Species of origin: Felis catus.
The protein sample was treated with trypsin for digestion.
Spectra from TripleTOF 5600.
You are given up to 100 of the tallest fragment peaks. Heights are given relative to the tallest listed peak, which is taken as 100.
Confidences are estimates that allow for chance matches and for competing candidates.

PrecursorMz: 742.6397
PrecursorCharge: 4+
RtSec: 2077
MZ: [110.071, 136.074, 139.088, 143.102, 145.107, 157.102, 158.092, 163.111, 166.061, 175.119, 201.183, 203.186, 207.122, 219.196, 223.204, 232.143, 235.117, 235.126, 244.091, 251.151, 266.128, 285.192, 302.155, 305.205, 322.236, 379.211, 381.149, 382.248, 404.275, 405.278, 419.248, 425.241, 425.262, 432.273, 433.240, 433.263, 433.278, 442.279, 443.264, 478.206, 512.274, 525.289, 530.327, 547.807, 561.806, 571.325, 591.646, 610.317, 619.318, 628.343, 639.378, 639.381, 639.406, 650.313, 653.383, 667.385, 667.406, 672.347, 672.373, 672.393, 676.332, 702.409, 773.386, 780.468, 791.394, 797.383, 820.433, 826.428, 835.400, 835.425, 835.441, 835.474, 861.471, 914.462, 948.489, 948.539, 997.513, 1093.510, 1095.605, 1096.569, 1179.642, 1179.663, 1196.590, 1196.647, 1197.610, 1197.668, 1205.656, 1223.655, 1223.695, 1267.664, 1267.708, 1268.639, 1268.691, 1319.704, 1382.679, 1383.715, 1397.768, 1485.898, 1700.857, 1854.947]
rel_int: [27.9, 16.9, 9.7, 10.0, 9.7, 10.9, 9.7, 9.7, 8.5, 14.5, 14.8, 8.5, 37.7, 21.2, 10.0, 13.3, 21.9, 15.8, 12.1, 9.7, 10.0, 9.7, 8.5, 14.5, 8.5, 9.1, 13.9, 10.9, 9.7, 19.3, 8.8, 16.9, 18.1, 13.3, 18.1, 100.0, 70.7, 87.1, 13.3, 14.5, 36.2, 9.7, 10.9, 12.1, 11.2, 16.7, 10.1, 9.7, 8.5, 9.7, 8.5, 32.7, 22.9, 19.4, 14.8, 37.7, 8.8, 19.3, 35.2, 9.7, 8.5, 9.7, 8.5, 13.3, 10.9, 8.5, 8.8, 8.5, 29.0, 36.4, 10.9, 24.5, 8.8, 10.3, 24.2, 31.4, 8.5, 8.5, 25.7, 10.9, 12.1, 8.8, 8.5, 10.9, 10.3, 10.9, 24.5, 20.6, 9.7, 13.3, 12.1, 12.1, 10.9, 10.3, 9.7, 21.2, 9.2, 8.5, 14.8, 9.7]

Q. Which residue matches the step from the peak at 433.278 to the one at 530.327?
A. Spacing 97.049 -> proline (P), residue mass 97.053.

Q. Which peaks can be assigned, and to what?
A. 110.071 = Imm-H; 136.074 = Imm-Y; 158.092 = y1-NH3; 175.119 = y1; 232.143 = y2; 244.091 = GGE internal; 381.149 = HQD internal; 405.278 = a1; 419.248 = b5++; 433.278 = b1; 442.279 = y4; 478.206 = PHQD internal; 512.274 = b7++; 530.327 = b2; 561.806 = b8++; 571.325 = y5; 639.381 = a3; 667.385 = b3; 672.373 = y6; 780.468 = b4; 835.425 = y7; 914.462 = y16-H2O++; 1095.605 = y9; 1196.647 = y10; 1205.656 = b9-H2O; 1223.655 = b9; 1267.664 = y11; 1382.679 = y12; 1700.857 = b13; 1854.947 = b15-H2O

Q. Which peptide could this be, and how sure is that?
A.
- [iTRAQ8plex]-QPHLGGEVTPHQDATFLYTEPLGR (secure)

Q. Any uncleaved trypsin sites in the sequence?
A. No site was missed.